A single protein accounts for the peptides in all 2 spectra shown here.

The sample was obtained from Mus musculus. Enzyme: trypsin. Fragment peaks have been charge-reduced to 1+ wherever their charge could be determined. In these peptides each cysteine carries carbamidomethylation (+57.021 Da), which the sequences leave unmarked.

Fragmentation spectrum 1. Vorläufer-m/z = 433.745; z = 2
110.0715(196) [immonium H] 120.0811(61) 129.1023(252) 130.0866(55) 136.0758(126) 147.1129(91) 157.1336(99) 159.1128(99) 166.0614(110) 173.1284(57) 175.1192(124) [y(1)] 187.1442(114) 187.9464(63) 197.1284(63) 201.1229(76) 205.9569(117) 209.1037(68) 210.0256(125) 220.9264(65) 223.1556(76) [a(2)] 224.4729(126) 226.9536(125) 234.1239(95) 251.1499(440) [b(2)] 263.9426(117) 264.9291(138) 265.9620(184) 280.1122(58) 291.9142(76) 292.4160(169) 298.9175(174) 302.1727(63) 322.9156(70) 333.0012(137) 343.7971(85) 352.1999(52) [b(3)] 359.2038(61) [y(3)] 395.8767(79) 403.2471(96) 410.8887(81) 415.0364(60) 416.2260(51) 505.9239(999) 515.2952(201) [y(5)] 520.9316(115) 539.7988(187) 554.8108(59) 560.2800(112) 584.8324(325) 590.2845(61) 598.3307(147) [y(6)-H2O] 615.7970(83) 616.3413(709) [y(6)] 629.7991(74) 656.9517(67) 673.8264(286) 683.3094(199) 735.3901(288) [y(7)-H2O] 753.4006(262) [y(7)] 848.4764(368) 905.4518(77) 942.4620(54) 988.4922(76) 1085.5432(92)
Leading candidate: LHTGVPSR (0.98)

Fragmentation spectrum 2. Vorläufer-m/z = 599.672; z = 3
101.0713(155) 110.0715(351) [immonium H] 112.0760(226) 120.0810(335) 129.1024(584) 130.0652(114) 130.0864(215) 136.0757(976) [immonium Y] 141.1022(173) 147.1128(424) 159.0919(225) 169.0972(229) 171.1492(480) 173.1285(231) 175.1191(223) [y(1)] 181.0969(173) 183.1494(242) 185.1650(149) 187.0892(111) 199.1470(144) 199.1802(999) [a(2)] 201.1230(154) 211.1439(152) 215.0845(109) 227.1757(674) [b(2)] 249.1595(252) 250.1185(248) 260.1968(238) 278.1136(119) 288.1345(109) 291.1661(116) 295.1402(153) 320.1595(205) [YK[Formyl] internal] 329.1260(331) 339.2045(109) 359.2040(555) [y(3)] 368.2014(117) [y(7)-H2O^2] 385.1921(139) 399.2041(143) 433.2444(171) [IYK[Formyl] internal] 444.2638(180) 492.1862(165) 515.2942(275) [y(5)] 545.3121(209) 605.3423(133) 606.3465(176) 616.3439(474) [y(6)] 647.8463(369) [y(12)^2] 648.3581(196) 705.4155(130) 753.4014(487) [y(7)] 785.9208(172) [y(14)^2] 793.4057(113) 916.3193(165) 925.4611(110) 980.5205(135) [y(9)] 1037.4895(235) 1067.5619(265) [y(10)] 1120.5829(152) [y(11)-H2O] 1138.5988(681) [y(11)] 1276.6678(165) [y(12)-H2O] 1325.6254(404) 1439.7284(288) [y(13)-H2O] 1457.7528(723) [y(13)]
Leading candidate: LLIYK[Formyl]ASNLHTGVPSR (0.90)

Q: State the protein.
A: Immunoglobulin kappa chain variable 15-103 (Igkv15-103, A0A140T8P3).

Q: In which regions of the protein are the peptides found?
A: LLIYKASNLHTGVPSR (66-81), LHTGVPSR (74-81).

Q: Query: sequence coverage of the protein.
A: That is 16 of 115 residues, so 14%.